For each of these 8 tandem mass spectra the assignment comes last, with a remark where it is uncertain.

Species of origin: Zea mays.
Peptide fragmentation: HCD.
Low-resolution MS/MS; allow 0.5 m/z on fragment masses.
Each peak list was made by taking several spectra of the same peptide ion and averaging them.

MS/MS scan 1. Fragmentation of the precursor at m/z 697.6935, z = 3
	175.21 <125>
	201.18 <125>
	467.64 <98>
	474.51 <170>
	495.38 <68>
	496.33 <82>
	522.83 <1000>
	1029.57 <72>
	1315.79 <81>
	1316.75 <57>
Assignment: APEEHLVTGLPGFHGAFPSK
Reliability: 0.60
Annotation: y9++ = 474.51, y10++ = 522.83, y13+ = 1315.79, b9++ = 467.64, b14+++ = 496.33, b10-H2O+ = 1029.57, y13+ isotope = 1316.75

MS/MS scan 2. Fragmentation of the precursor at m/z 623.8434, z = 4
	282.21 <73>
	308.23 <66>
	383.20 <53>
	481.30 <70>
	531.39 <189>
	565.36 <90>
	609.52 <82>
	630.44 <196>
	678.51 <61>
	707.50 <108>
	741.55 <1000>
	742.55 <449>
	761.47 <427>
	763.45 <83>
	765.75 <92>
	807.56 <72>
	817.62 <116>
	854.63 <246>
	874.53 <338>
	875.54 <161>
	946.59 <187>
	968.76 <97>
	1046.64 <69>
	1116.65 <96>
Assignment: AGPPHVAMLATPGMGHLIPLAELAK
Reliability: 0.90
Explained intensity: 73%
Annotation: y5+ = 531.39, y7+ = 741.55, y8+ = 854.63, b7+ = 630.44, b8+ = 761.47, b9+ = 874.53, b11+ = 1046.64, b16++ = 763.45, y15-H2O++ = 765.75, y7+ isotope = 742.55, b9+ isotope = 875.54

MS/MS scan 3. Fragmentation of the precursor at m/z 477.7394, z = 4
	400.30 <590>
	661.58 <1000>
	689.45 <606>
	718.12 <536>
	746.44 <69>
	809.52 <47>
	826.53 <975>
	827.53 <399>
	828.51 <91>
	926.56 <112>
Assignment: DASSLLSN[+0.9840]GHVHFAAPAGR
Reliability: 0.90
Explained intensity: 93%
Annotation: y4+ = 400.30, y7+ = 689.45, y8+ = 826.53, y13++ = 661.58, y14++ = 718.12, y8+ isotope = 827.53

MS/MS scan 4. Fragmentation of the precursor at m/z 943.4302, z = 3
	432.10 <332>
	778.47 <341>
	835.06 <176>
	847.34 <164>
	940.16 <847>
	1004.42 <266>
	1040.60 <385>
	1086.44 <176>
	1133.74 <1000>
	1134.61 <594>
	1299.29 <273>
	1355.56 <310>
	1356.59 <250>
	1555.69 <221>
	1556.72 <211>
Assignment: AC[+57.0215]AEMGESNPIISIHDQGAGGNC[+57.0215]NVVK
Reliability: 0.90
Explained intensity: 84%
Annotation: y8+ = 847.34, y13+ = 1355.56, y15+ = 1555.69, y15++ = 778.47, y16++ = 835.06, y18++ = 940.16, y20++ = 1040.60, y22++ = 1133.74, y25++ = 1299.29, b4+ = 432.10, y11-NH3+ = 1086.44, y13+ isotope = 1356.59, y15+ isotope = 1556.72

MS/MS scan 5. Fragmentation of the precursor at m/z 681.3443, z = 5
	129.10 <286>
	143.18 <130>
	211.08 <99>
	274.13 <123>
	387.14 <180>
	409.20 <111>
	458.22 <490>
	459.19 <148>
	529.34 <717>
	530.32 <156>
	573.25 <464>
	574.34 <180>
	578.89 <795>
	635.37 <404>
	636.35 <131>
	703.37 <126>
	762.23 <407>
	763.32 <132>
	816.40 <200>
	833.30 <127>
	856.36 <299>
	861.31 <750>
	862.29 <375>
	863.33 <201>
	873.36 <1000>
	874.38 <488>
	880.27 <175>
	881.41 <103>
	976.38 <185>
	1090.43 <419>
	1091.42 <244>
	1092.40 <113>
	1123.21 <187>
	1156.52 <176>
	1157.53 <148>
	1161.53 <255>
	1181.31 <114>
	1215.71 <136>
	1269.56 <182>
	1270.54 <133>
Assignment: ASEHAEHVPVVIPIAAEHEDLN[+0.9840]AVGNEDALVR
Reliability: 0.70
Other candidates: ASEHAEHVPVVIPIAAEHEDLNAVGN[+0.9840]EDALVR [0.20]
The site of the modification is ambiguous.
Annotation under the best match: y2+ = 274.13, y3+ = 387.14, y4+ = 458.22, y5+ = 573.25, y7+ = 816.40, y8+ = 873.36, b7+ = 762.23, b8+ = 861.31, b10++ = 529.34, b11+ = 1156.52, b11++ = 578.89, b12+ = 1269.56, b12++ = 635.37, b21++ = 1123.21, y8-NH3+ = 856.36, a8+ = 833.30, y4+ isotope = 459.19, y5+ isotope = 574.34, b7+ isotope = 763.32, b8+ isotope = 862.29, y8+ isotope = 874.38, b11+ isotope = 1157.53, b12+ isotope = 1270.54

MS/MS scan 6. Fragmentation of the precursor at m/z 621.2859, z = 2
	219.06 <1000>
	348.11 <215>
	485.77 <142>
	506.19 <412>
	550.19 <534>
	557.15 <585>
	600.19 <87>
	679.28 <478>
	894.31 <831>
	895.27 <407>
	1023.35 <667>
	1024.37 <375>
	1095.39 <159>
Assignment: FAESQEATSSGK
Reliability: 0.90
Explained intensity: 79%
Annotation: y6+ = 550.19, y7+ = 679.28, y9+ = 894.31, y10+ = 1023.35, b2+ = 219.06, b3+ = 348.11, b11+ = 1095.39, y9+ isotope = 895.27, y10+ isotope = 1024.37

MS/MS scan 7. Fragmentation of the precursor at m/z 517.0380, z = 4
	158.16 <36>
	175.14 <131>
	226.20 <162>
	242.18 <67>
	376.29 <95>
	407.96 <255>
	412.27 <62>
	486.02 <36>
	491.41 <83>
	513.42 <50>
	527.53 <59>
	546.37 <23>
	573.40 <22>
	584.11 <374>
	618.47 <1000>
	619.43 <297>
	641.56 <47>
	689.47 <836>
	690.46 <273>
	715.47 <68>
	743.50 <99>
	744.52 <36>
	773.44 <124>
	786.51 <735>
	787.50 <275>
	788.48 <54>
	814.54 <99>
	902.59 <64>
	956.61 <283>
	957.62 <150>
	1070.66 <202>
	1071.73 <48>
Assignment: AAVLNHHAAALPLPAGADLSR
Reliability: 0.99
Explained intensity: 82%
Annotation: y1+ = 175.14, y6+ = 618.47, y7+ = 689.47, y8+ = 786.51, b3+ = 242.18, b7+ = 743.50, b8+ = 814.54, b8++ = 407.96, b10+ = 956.61, b12++ = 584.11, b19++ = 902.59, y1-NH3+ = 158.16, y11-H2O++ = 546.37, y6+ isotope = 619.43, y7+ isotope = 690.46, b7+ isotope = 744.52, y8+ isotope = 787.50, b10+ isotope = 957.62

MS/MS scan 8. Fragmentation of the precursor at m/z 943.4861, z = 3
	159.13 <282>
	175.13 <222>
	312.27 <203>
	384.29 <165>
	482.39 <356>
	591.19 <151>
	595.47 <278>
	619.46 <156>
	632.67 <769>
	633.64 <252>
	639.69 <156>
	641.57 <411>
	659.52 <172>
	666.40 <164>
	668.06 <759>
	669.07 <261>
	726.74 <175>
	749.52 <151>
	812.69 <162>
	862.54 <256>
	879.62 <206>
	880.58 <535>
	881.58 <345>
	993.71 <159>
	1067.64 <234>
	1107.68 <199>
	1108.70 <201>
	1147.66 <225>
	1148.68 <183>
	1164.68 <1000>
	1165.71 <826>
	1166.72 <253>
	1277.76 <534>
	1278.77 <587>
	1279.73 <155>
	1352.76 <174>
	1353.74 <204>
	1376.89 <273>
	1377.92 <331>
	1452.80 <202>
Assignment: DINHGETIWN[+0.9840]TAVVIGNNGNIIGIHR
Reliability: 0.75
Other candidates: DIN[+0.9840]HGETIWNTAVVIGNNGNIIGIHR [0.10]; DINHGETIWNTAVVIGNN[+0.9840]GNIIGIHR [0.05]; DINHGETIWNTAVVIGN[+0.9840]NGNIIGIHR [0.05]
The site of the modification is ambiguous.
Annotation under the best match: y1+ = 175.13, y2+ = 312.27, y4+ = 482.39, y5+ = 595.47, y8+ = 879.62, y9+ = 993.71, y10+ = 1107.68, y11+ = 1164.68, y12+ = 1277.76, y12++ = 639.69, y13+ = 1376.89, b6+ = 666.40, b7++ = 384.29, b8+ = 880.58, b12+ = 1353.74, b13+ = 1452.80, b13++ = 726.74, y11-NH3+ = 1147.66, b21-H2O++ = 1108.70, b8-H2O+ or y8-NH3+ = 862.54, Imm-W = 159.13, b8+ isotope = 881.58, y11-NH3+ isotope = 1148.68, y11+ isotope = 1165.71